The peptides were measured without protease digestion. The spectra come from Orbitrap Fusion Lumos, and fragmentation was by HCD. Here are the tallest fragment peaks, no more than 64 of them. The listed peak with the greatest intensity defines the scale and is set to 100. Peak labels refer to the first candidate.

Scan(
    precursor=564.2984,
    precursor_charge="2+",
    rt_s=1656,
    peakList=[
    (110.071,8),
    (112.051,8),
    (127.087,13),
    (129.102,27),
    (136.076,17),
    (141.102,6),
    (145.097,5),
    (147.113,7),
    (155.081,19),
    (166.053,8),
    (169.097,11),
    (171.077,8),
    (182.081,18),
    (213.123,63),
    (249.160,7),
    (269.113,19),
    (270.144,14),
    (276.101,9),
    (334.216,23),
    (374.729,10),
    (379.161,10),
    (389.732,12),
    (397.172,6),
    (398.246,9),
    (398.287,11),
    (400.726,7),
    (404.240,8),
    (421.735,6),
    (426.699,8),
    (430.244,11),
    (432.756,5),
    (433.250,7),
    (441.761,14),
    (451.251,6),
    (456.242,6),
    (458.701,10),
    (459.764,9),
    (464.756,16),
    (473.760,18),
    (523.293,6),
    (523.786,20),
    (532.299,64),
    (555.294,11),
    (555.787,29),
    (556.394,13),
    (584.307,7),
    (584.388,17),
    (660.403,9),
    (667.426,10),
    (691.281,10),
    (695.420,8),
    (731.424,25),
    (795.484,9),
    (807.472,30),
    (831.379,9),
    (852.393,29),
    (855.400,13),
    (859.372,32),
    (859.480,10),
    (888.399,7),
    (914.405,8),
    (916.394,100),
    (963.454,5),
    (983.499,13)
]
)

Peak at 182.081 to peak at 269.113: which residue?
That is a gap of 87.032, so it matches serine (S) (residue mass 87.032).

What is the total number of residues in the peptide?
The peptide has 9 residues.

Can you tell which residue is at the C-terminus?
Tyrosine [Y].

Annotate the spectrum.
182.081 = y1+ +Y; 269.113 = y2+ +S; 397.172 = y3+ +Q; 398.287 = b3+ +RLK; 584.388 = b5+ +SV; 731.424 = b6+ +M(ox); 859.480 = b7+ +Q; 430.244 = b7++; 473.760 = b8++ +S; 379.161 = y3-H2O+; 667.426 = b6-CH4SO+; 795.484 = b7-CH4SO+; 421.735 = b7-NH3++; 464.756 = b8-H2O++; 556.394 = a5+; 532.299 = prec-CH4SO++; 555.294 = prec-H2O++; 555.787 = prec-NH3++; 136.076 = immonium Y

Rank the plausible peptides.
RLKSVM(ox)QSY (prob. 99%)